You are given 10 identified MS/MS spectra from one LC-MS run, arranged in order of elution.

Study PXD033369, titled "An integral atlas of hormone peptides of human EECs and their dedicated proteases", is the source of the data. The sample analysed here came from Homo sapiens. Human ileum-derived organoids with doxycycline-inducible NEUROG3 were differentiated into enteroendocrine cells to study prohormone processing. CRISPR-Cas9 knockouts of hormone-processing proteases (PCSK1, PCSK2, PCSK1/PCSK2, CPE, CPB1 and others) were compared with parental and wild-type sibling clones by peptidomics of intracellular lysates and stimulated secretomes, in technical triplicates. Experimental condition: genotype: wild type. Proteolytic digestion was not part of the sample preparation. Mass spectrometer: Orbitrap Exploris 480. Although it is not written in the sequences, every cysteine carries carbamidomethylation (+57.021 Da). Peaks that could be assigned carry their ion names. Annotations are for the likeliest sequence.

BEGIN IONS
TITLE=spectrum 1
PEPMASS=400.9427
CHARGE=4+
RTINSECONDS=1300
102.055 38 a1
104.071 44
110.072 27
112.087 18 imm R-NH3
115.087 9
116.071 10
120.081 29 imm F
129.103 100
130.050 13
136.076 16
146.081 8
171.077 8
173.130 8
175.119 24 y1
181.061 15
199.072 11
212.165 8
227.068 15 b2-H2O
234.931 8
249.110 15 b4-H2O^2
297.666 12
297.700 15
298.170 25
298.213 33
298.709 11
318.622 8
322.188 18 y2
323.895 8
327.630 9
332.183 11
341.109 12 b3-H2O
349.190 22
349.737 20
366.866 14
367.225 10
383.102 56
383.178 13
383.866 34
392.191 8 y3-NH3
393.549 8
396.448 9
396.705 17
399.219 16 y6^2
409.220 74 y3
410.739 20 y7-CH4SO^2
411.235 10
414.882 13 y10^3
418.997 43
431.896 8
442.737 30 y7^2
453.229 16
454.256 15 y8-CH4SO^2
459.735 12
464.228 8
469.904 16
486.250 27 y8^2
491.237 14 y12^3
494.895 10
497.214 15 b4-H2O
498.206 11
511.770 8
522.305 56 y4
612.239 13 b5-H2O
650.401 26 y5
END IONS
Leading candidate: EDNRDSSM[Oxidation]KLSFR
Estimated confidence: secure
Close rivals: none found
Modified residues: oxidation on M8
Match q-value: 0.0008
Protein match: Chromogranin-A (CHGA, P10645)

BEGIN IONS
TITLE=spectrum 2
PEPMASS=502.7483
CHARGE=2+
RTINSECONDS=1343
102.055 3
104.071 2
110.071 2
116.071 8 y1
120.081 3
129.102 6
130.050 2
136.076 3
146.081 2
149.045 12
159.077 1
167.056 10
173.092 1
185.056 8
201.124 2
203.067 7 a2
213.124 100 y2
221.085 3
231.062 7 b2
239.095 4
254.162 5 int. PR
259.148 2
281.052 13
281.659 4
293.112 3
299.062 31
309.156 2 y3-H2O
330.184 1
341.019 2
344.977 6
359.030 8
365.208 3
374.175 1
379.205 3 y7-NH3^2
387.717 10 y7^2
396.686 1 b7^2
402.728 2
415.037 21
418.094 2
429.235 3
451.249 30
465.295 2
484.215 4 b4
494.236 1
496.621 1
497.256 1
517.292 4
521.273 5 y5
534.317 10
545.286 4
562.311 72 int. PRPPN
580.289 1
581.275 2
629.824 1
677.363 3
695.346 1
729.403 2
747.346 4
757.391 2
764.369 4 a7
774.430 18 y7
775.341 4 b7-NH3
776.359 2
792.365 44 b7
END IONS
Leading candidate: DDPRPPNPP
Estimated confidence: secure
Close rivals: none found
Modified residues: none
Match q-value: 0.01
Protein match: CD99 antigen (CD99, P14209)

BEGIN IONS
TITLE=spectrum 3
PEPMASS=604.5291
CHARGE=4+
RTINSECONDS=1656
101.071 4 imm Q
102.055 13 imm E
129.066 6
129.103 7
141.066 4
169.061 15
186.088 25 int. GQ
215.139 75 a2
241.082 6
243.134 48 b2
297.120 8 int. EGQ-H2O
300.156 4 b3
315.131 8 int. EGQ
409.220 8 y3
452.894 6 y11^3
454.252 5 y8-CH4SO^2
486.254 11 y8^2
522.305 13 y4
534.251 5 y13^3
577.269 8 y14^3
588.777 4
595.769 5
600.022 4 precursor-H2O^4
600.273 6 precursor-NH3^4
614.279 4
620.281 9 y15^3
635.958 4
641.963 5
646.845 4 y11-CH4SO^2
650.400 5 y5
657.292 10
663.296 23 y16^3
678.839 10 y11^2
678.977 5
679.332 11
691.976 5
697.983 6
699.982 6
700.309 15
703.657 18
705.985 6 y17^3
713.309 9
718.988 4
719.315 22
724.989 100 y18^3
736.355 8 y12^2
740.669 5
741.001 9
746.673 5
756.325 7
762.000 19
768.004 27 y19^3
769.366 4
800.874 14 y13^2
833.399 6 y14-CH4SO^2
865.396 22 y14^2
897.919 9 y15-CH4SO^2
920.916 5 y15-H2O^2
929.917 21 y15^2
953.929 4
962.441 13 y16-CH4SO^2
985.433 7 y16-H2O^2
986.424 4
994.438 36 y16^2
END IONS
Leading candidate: LEGQEEEEDNRDSSM[Oxidation]KLSFR
Estimated confidence: secure
Close rivals: none found
Modified residues: oxidation on M15
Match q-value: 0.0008
Protein match: Chromogranin-A (CHGA, P10645)

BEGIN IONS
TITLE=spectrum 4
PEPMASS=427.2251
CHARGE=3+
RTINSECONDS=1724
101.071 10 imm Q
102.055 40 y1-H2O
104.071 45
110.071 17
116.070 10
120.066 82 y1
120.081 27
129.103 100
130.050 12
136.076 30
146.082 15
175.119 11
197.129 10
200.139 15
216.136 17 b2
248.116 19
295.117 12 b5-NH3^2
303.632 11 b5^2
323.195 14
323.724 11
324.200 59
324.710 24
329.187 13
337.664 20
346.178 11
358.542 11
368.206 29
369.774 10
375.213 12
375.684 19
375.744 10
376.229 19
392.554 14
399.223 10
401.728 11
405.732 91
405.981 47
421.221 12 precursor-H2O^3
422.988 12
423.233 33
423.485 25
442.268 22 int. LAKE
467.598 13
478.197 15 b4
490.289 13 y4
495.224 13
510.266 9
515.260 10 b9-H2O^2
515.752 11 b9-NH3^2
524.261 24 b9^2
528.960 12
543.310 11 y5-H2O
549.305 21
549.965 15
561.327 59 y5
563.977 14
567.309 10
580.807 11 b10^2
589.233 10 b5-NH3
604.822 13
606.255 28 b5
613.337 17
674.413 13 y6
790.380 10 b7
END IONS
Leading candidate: SKM[Oxidation]DQLAKELT
Estimated confidence: secure
Close rivals: none found
Modified residues: oxidation on M3
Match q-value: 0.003
Protein match: Chromogranin-A (CHGA, P10645)

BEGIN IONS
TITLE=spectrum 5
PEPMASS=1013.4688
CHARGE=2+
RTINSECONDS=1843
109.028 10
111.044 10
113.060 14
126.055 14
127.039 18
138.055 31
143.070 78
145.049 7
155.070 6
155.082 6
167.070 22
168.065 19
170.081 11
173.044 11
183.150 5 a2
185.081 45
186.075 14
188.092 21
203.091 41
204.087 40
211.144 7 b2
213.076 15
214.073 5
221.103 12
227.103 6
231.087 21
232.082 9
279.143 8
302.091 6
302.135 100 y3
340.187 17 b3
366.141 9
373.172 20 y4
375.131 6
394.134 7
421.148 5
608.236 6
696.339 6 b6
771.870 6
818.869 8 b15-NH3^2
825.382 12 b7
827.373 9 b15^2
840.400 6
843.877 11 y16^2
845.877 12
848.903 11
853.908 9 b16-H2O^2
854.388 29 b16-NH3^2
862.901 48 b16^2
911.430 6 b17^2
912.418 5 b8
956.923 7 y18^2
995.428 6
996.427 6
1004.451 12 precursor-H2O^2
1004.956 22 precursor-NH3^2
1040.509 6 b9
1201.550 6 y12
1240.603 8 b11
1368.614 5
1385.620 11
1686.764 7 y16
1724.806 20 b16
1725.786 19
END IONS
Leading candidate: LPEPMQESKAEGNNQAPGE
Estimated confidence: secure
Close rivals: none found
Modified residues: none
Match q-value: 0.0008
Protein match: Chromogranin-A (CHGA, P10645)

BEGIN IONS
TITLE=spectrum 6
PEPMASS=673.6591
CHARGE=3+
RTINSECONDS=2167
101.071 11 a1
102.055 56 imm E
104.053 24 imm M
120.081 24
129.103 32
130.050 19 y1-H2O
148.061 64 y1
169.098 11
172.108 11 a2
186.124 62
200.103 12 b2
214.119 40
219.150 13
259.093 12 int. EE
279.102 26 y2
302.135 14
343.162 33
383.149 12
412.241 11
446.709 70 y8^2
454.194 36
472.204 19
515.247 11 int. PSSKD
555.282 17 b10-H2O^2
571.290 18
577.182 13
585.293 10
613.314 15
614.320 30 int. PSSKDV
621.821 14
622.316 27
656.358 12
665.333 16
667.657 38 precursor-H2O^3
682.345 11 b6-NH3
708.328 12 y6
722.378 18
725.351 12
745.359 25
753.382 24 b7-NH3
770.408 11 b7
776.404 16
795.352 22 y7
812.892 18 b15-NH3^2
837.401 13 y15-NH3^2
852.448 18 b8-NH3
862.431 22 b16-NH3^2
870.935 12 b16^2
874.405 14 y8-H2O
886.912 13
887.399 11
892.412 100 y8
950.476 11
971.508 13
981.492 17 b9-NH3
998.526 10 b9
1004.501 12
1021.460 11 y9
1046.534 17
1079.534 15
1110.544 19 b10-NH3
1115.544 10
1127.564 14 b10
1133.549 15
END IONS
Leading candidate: QAELKEAVEEPSSKDVME
Estimated confidence: probable
Close rivals: none found
Modified residues: none
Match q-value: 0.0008
Protein match: Chromogranin-A (CHGA, P10645)

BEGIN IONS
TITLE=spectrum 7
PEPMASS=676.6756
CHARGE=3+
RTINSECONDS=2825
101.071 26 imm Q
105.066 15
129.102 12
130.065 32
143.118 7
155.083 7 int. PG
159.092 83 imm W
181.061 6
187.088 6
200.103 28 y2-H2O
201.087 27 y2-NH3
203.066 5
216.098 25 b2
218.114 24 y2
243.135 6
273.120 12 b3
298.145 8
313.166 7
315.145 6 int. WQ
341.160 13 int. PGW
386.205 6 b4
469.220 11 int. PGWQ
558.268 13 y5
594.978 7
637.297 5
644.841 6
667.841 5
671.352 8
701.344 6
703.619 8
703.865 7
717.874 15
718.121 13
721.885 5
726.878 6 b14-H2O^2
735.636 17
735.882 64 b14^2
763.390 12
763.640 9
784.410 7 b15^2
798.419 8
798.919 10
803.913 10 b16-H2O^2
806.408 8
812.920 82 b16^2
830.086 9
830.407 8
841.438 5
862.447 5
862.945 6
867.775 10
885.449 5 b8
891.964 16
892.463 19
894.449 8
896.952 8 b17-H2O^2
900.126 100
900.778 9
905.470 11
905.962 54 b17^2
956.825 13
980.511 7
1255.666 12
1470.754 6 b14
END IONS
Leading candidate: SQGLVDREKGLSAEPGWQA
Estimated confidence: secure
Close rivals: none found
Modified residues: none
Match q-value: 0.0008
Protein match: Chromogranin-A (CHGA, P10645)

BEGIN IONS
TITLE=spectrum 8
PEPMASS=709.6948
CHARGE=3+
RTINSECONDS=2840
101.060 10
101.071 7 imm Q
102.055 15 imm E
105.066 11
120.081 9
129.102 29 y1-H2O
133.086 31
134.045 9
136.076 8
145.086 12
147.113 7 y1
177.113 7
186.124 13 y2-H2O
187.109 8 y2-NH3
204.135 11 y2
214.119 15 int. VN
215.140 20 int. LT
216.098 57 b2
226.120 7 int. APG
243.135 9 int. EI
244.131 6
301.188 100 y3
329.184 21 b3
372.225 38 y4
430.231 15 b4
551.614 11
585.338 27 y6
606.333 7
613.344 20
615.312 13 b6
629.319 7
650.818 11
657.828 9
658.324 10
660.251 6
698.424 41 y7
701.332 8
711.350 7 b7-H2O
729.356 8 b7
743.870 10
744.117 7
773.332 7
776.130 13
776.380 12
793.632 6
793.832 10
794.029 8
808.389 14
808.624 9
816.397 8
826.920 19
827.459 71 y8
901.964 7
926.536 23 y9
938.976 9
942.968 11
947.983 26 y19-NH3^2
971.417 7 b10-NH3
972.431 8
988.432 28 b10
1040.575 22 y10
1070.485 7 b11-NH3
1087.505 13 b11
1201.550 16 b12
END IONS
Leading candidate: SQLTGQNSGDVNVEINVAPGK
Estimated confidence: secure
Close rivals: none found
Modified residues: none
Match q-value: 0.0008
Protein match: Keratin, type I cytoskeletal 9 (KRT9, P35527)

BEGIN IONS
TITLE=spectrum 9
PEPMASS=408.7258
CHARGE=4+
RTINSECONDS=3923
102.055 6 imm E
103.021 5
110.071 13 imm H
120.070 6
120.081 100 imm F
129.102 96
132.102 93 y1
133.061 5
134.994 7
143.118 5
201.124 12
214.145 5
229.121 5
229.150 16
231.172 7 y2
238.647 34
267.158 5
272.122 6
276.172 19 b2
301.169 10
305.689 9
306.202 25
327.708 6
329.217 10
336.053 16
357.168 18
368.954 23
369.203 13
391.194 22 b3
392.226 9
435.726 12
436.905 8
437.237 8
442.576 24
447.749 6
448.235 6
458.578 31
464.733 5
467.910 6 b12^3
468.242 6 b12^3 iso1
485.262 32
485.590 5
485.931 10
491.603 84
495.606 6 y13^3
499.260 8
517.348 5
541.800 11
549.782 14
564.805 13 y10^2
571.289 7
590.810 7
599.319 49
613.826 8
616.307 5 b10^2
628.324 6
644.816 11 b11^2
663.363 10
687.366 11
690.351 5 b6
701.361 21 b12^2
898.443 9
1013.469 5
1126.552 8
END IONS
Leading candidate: FKDLGEEHFKGLVL
Estimated confidence: secure
Close rivals: none found
Modified residues: none
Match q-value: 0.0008
Protein match: Albumin (ALB, P02769)

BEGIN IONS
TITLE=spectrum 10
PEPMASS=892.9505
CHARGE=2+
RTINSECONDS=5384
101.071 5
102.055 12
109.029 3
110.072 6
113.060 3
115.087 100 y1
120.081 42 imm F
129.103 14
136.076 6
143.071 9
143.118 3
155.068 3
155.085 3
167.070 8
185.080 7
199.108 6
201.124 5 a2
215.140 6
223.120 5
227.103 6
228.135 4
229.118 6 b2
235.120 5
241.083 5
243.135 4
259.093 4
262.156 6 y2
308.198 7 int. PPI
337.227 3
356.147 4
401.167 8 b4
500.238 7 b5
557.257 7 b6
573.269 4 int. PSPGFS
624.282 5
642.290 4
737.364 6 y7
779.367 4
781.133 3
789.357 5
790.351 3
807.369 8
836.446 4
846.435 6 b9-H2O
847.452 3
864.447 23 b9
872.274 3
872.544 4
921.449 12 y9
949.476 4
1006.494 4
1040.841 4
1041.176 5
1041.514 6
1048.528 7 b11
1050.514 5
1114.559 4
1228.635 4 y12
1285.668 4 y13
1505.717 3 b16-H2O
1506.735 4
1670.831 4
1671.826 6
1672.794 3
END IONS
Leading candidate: DLGDVGPPIPSPGFSSFP-[Amidated]
Estimated confidence: probable
Close rivals: none found
Modified residues: amidation on the C-terminus
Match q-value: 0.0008
Protein match: Olfactomedin-4 (OLFM4, Q6UX06)